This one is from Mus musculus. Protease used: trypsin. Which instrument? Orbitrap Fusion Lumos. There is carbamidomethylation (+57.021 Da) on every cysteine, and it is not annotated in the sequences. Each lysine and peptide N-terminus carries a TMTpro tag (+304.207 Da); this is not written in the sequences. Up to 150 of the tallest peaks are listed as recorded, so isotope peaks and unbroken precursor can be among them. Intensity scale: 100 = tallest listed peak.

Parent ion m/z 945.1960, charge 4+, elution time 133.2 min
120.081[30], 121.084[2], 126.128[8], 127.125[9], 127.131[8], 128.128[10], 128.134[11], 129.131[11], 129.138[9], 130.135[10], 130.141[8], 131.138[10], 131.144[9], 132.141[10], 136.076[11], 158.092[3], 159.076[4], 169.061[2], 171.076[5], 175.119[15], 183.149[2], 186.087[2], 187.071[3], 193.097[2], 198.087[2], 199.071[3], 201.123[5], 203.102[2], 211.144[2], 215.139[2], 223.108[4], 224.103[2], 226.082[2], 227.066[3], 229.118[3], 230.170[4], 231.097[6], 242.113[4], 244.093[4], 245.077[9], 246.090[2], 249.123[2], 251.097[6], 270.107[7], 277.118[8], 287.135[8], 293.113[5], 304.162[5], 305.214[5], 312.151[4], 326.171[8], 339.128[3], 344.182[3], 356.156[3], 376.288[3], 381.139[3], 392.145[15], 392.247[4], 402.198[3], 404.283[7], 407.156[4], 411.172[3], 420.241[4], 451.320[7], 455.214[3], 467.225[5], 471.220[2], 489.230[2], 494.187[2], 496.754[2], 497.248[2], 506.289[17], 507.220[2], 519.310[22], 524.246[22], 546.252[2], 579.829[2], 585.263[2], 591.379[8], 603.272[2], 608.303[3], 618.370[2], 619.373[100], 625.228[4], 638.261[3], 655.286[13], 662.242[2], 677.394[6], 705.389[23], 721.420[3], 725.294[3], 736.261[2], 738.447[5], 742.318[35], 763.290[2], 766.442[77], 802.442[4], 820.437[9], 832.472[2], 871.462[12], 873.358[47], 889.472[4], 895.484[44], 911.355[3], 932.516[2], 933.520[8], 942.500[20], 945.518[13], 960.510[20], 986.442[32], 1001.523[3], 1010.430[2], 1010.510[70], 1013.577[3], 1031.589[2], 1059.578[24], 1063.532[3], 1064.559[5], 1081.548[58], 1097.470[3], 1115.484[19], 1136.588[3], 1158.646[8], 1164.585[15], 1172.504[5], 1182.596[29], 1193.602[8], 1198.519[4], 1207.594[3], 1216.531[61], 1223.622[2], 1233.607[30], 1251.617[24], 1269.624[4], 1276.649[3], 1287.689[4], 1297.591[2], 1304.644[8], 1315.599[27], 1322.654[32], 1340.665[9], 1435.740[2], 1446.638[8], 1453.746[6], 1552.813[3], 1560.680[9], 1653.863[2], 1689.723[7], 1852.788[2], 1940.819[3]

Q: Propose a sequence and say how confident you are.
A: SNLFEDATSALVTGQSYENMVTEIMSMGYER, probability 99%

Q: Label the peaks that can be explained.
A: 120.081 imm. F, 121.084 imm. F isotope, 126.128 reporter ion, 127.125 reporter ion, 127.131 reporter ion, 128.128 reporter ion, 128.134 reporter ion, 129.131 reporter ion, 129.138 reporter ion, 130.135 reporter ion, 130.141 reporter ion, 131.138 reporter ion, 131.144 reporter ion, 132.141 reporter ion, 136.076 imm. Y, 158.092 y1-NH3, 159.076 internal-SA, 175.119 y1, 186.087 internal-GQ, 187.071 internal-DA, 201.123 internal-VT, 203.102 internal-TE-CO, 226.082 internal-EN-H2O, 227.066 internal-ED-H2O, 231.097 internal-TE, 244.093 internal-EN, 245.077 internal-ED, 246.090 internal-NM, 249.123 internal-FE-CO, 277.118 internal-FE, 287.135 y2-NH3, 293.113 internal-YE, 304.162 y2, 305.214 whole tag, 326.171 internal-TEI-H2O, 344.182 internal-TEI, 392.145 internal-FED, 392.247 b1, 407.156 internal-YEN, 467.225 y3, 494.187 internal-SYEN, 506.289 b2, 507.220 y4-NH3, 524.246 y4, 591.379 a3, 619.373 b3, 638.261 y5-NH3, 655.286 y5, 725.294 y6-NH3, 738.447 a4, 742.318 y6, 766.442 b4, 873.358 y7, 895.484 b5, 986.442 y8, 1010.510 b6, 1063.532 b7-H2O, 1081.548 b7, 1097.470 y9-H2O, 1115.484 y9, 1164.585 b8-H2O, 1182.596 b8, 1198.519 y10-H2O, 1216.531 y10, 1251.617 b9-H2O, 1269.624 b9, 1297.591 y11-H2O, 1315.599 y11, 1322.654 b10-H2O, 1340.665 b10, 1435.740 b11-H2O, 1446.638 y12, 1453.746 b11, 1552.813 b12, 1560.680 y13, 1653.863 b13, 1689.723 y14, 1852.788 y15

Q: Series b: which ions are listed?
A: b1, b2, b3, b4, b5, b6, b7, b8, b9, b10, b11, b12 and b13.

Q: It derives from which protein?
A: UV excision repair protein RAD23 homolog B (Rad23b, P54728), residues 174 to 204.

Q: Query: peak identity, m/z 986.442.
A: m/z 986.442 is identified as y8, representing the last 8 residues (IMSMGYER), charge 1+.

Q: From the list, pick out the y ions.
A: y1, y2, y3, y4, y5, y6, y7, y8, y9, y10, y11, y12, y13, y14 and y15.